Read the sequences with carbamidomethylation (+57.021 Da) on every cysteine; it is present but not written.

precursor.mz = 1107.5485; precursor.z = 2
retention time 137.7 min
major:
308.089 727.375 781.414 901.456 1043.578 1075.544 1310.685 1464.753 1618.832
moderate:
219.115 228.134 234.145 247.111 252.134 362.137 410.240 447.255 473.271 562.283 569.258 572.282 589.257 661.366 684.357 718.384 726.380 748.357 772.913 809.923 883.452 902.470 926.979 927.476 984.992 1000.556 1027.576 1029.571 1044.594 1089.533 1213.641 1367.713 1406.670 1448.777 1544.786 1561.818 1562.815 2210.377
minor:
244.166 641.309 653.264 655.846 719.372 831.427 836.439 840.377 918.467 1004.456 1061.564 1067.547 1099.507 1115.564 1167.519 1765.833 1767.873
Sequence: M[Oxidation]VDSFGPPGPPSKPEIDNVSK
Chance of being right: 90%
Alternatives: none
PTMs: oxidation on M1
Molecular formula: C97H152N24O33S
Taxon: Danio rerio
Precursor neutral mass: 2213.082 Da
Order not shown by the fragments: M1-V2, P11-S12, P14-I16, N18-V19, S20-K21
Fragment matches:
234.15,y2
447.26,y4
562.28,y5
901.46,y8
1029.57,y9
1213.64,y11
1310.69,y12
655.85,y12^2
1367.71,y13
684.36,y13^2
1464.75,y14
1561.82,y15
781.41,y15^2
1618.83,y16
809.92,y16^2
883.45,y17^2
926.98,y18^2
247.11,b2
362.14,b3
653.26,b6
1544.79,y15-NH3
772.91,y15-NH3^2
918.47,y18-NH3^2
589.26,b6-CH4SO
1167.52,b12-H2O
219.12,a2
1075.54,p-CH4SO^2
252.13,int GPP
410.24,int PPSK
569.26,int PEIDN
927.48,y18^2 13C
1562.82,y15 13C

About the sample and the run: This one is from Danio rerio. Sample conditions: material: whole brain homogenate. Proteolysis: trypsin. Instrument for these spectra: Q Exactive.